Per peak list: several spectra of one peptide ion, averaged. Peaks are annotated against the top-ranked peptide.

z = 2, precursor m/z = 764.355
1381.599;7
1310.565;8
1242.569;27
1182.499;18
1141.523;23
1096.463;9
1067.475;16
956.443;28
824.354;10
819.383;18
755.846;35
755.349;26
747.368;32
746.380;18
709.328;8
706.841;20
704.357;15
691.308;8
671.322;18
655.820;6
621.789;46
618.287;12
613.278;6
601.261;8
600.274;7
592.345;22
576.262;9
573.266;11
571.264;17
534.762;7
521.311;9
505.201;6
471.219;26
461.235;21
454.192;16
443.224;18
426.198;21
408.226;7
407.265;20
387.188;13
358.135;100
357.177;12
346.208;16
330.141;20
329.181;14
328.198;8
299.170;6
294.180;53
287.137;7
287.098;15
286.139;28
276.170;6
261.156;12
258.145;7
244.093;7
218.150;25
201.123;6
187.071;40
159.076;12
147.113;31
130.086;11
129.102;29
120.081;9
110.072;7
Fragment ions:
y1 +K: 147.113
y2 +A: 218.150
y3 +Q: 346.208
y4 +D: 461.235
y5 +D: 576.262
y6 +K: 704.357
y7 +D: 819.383
y8 +H: 956.443
y10 +GQ: 1141.523
y10²⁺: 571.264
y11 +T: 1242.569
y11²⁺: 621.789
y12²⁺ +V: 671.322
y13²⁺ +A: 706.841
b2 +DA: 187.071
b3 +V: 286.139
b4 +T: 387.188
b7 +GQH: 709.328
b8 +D: 824.354
b10 +KD: 1067.475
b11 +D: 1182.499
b12 +Q: 1310.565
b13 +A: 1381.599
b13²⁺: 691.308
y1-H2O: 129.102
y1-NH3: 130.086
y2-NH3: 201.123
y3-H2O: 328.198
y3-NH3: 329.181
y4-H2O: 443.224
y11-NH3²⁺: 613.278
b5-H2O: 426.198
a2: 159.076
a3: 258.145
prec-H2O²⁺: 755.349
prec-NH3²⁺: 755.846
internal DQ: 244.093
internal TGQ: 287.137
imm(H): 110.072
Rank 1: DAVTGQHDKDDQAK, probability 0.99
Formula: C61H98N20O26
From protein: Potassium binding protein Kbp (kbp, P0ADE6)
Position in protein: 16-29

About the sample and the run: Organism of origin: Escherichia coli. The experiment used HCD for fragmentation.